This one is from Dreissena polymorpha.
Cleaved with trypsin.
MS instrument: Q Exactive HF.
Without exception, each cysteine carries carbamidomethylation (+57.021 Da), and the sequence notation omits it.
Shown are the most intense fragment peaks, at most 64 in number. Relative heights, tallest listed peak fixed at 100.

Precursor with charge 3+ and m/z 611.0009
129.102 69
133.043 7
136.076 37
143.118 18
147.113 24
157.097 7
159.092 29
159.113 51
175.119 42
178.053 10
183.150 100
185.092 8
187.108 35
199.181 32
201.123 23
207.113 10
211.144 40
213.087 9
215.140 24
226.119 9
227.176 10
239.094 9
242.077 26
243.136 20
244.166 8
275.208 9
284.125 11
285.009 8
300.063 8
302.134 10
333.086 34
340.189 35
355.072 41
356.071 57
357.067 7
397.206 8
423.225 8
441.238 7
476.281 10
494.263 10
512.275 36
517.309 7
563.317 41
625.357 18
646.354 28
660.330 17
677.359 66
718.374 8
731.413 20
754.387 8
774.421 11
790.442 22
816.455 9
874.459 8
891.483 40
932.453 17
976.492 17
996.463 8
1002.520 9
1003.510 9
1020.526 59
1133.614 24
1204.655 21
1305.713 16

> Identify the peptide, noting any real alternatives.
VSPIETAIETLNSSNKK, probability 99%

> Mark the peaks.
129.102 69 y1-H2O
133.043 7 ?
136.076 37 ?
143.118 18 ?
147.113 24 y1
157.097 7 ?
159.092 29 ?
159.113 51 a2
175.119 42 ?
178.053 10 ?
183.150 100 ?
185.092 8 ?
187.108 35 b2
199.181 32 ?
201.123 23 ?
207.113 10 ?
211.144 40 ?
213.087 9 ?
215.140 24 ?
226.119 9 ?
227.176 10 ?
239.094 9 ?
242.077 26 ?
243.136 20 ?
244.166 8 ?
275.208 9 y2
284.125 11 internal-ETA-H2O
285.009 8 ?
300.063 8 ?
302.134 10 internal-ETA
333.086 34 ?
340.189 35 internal-PIE
355.072 41 ?
356.071 57 ?
357.067 7 ?
397.206 8 ?
423.225 8 ?
441.238 7 internal-PIET
476.281 10 y4
494.263 10 ?
512.275 36 internal-PIETA
517.309 7 ?
563.317 41 y5
625.357 18 internal-PIETAI
646.354 28 ?
660.330 17 y6-NH3
677.359 66 y6
718.374 8 ?
731.413 20 ?
754.387 8 ?
774.421 11 y14^2+
790.442 22 y7
816.455 9 ?
874.459 8 y8-NH3
891.483 40 y8
932.453 17 ?
976.492 17 ?
996.463 8 ?
1002.520 9 y9-H2O
1003.510 9 y9-NH3
1020.526 59 y9
1133.614 24 y10
1204.655 21 y11
1305.713 16 y12

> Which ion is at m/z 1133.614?
m/z 1133.614 is labelled y10, which refers to the last 10 residues (IETLNSSNKK), charge 1+.

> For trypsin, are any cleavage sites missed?
1; cleavage was missed after K16.

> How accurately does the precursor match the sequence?
Referenced to the computed m/z of 610.9984, the error is +4.0 ppm.